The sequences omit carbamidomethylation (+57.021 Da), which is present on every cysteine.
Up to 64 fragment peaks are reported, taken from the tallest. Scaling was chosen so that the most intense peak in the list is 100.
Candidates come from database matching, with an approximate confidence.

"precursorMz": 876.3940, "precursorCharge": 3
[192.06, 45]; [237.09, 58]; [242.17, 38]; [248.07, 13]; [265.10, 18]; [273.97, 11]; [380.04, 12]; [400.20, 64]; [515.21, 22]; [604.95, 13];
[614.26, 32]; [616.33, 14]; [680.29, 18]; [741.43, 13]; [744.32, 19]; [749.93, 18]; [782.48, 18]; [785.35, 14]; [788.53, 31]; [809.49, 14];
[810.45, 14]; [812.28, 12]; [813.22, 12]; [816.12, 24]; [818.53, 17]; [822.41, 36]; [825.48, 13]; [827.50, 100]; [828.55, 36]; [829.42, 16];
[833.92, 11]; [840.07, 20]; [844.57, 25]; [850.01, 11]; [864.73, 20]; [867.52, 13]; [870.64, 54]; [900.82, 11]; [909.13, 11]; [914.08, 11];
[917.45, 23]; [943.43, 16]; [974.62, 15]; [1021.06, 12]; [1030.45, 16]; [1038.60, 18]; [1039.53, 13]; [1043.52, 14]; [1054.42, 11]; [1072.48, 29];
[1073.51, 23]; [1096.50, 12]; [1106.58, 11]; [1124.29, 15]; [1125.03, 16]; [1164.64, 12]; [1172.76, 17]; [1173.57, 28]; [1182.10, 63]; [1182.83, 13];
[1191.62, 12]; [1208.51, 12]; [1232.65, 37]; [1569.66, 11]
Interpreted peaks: 242.17 (y2 +SK[+8.0142]), 400.20 (y4 +GT), 515.21 (y5 +D), 614.26 (y6 +V), 943.43 (y9 +DTI), 1072.48 (y10 +E), 1208.51 (y11 +K[+8.0142]), 604.95 (y11 2+), 741.43 (y14 2+ +GSE), 785.35 (y15 2+ +S), 917.45 (y17 2+ +HQ), 974.62 (y18 2+ +N), 1038.60 (y19 2+ +Q), 1096.50 (y20 2+ +D), 1182.10 (y22 2+ +DG), 788.53 (y22 3+), 1232.65 (y23 2+ +T), 822.41 (y23 3+), 265.10 (b2 +YT), 380.04 (b3 +D), 680.29 (b6 +GDQ), 900.82 (b16 2+), 810.45 (y8-H2O), 1054.42 (y10-H2O), 1191.62 (y11-NH3), 840.07 (y16-H2O 2+), 833.92 (b15-H2O 2+), 237.09 (a2), 870.64 (parent-H2O 3+), 1073.51 (y10 isotope)
Likeliest peptide: YTDGDQNHQSGSEK[+8.0142]EDTIVDGTSK[+8.0142] (99%)
Precursor mass error: +0.0 ppm
Matched intensity: 54%
Bonds covered: 17 of 23
Measured neutral mass: 2626.160 Da
Order not fixed by the main ion series: H8-Q9, G11-E13, T17-I18, G21-T22, S23-K24

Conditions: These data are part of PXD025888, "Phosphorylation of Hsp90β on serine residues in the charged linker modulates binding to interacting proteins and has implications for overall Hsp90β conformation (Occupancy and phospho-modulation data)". The sample derives from Homo sapiens. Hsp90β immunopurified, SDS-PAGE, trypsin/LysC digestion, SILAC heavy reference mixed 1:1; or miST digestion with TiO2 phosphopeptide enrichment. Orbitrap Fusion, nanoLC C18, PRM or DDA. What were the spectra measured on? Orbitrap Fusion. Fragment tolerance: 0.5 m/z.